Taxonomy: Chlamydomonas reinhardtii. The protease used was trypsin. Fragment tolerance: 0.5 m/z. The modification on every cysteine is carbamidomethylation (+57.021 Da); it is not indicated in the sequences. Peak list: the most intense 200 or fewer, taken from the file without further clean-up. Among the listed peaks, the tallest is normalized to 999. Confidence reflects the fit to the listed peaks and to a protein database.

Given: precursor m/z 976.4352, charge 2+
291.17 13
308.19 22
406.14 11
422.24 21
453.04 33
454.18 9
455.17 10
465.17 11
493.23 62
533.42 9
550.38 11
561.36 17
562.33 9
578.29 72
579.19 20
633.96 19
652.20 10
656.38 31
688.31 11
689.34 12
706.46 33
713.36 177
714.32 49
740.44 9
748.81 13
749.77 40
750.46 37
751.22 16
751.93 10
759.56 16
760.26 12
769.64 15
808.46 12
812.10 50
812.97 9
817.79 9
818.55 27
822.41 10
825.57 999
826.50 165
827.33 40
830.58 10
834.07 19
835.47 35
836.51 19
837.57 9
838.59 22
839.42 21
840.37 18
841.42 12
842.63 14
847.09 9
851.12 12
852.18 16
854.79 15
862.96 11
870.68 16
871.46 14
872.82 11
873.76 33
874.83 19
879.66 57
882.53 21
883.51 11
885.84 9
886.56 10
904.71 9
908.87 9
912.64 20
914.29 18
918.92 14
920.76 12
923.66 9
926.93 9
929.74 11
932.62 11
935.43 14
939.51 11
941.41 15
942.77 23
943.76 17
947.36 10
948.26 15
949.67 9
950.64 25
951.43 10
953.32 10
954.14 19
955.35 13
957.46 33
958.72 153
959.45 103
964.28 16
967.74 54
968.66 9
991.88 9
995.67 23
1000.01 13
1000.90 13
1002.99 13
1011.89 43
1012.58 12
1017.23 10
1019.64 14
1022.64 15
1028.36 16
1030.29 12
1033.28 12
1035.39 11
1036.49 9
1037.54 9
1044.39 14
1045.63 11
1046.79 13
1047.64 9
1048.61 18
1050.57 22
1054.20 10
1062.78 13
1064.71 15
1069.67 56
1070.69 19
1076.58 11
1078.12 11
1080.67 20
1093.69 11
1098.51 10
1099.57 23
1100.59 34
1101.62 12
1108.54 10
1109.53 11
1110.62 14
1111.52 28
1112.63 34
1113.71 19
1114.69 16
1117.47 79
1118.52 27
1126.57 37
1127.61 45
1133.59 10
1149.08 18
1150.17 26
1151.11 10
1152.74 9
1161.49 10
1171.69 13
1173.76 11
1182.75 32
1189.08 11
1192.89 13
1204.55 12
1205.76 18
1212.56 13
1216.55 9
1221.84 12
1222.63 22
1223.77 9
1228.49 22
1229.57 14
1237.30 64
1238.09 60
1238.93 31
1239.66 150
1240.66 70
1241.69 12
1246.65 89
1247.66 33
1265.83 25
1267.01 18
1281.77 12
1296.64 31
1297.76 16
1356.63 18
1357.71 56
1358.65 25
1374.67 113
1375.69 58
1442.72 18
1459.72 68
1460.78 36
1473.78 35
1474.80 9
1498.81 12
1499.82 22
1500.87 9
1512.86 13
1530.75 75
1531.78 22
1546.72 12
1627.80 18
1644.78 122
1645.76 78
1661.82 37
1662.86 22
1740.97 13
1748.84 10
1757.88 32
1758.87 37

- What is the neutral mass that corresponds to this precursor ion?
  That works out to 1950.856 Da: (m/z − 1.00728) × 2.

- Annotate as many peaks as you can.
  y5 at 493.23, y6 +Y at 656.38, y7 +G at 713.36, y8 +I at 826.50, y9 +M at 957.46, y10 +C at 1117.47, y11 +E at 1246.65, y12 +Q at 1374.67, y13 +V at 1473.78, y14 +G at 1530.75, y15 +N at 1644.78, y16 +I at 1757.88, y16(2+) at 879.66, b3 +GHI at 308.19, b4 +N at 422.24, b6 +GV at 578.29, b7 +Q at 706.46, b8 +E at 835.47, b10 +CM at 1126.57, b11 +I at 1239.66, b12 +G at 1296.64, b13 +Y at 1459.72, b15 +SD at 1661.82, y10-18 at 1099.57, y10-17 at 1100.59, y11-18 at 1228.49, y12-17 at 1357.71, b8-17 at 818.55, b11-17 at 1222.63, b6 M+1 at 579.19, y7 M+1 at 714.32, y8 M+1 at 827.33, b8 M+1 at 836.51, y10-17 M+1 at 1101.62, y10 M+1 at 1118.52, b11-17 M+1 at 1223.77, b11 M+1 at 1240.66, y11 M+1 at 1247.66, b12 M+1 at 1297.76, y12-17 M+1 at 1358.65, y12 M+1 at 1375.69, b13 M+1 at 1460.78, y13 M+1 at 1474.80, y14 M+1 at 1531.78, y15 M+1 at 1645.76, b15 M+1 at 1662.86, y16 M+1 at 1758.87

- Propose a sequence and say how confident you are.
  GHINGVQECMIGYSDSGK
Certainty: confident

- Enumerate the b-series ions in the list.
  b3, b4, b6, b7, b8, b10, b11, b12, b13 and b15.

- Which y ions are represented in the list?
  y5, y6, y7, y8, y9, y10, y11, y12, y13, y14, y15 and y16.

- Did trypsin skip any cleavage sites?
  The peptide contains none.